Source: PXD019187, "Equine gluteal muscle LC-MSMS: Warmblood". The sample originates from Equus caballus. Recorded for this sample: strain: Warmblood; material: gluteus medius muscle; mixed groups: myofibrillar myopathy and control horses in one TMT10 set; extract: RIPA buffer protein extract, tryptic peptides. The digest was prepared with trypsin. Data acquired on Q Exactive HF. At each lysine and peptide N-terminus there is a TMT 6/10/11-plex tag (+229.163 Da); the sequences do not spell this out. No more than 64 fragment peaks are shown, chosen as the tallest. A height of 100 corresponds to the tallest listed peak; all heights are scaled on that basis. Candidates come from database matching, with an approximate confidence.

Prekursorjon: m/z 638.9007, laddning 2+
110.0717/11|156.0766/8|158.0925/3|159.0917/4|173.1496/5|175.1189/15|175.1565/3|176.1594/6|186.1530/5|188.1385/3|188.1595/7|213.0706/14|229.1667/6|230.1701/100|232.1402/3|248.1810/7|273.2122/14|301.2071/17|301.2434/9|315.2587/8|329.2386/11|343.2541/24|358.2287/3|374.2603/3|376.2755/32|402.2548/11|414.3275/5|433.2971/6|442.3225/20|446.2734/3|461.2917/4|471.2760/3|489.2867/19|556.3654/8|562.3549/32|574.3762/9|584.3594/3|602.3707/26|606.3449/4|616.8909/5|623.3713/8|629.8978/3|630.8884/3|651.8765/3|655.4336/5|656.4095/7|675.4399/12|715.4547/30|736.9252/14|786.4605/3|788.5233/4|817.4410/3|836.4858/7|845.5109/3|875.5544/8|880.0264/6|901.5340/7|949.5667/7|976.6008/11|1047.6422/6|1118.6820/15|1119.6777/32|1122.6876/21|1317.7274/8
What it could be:
#1 ATSLLWK	0.99
Chemical formula: C55[13C]8H103N11[15N]2O14
Monoisotopic mass: 1275.7957 Da
Precursor mass error: -6.9 ppm
Explained intensity: 50%
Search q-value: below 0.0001
Observed mass: 1275.787 Da
Order not fixed by the main ion series: none
Marked peaks: immonium W (159.0917), cleaved tag (230.1701), a1 (273.2122), b1 (301.2071), a2 (374.2603), y1 (376.2755), b2 (402.2548), a3 (461.2917), b3-H2O (471.2760), b3 (489.2867), y2 (562.3549), a4 (574.3762), b4-H2O (584.3594), b4 (602.3707), p-H2O^2+ (629.8978), y3 (675.4399), b5 (715.4547), y4 (788.5233), y5 (875.5544), b6 (901.5340), y6 (976.6008)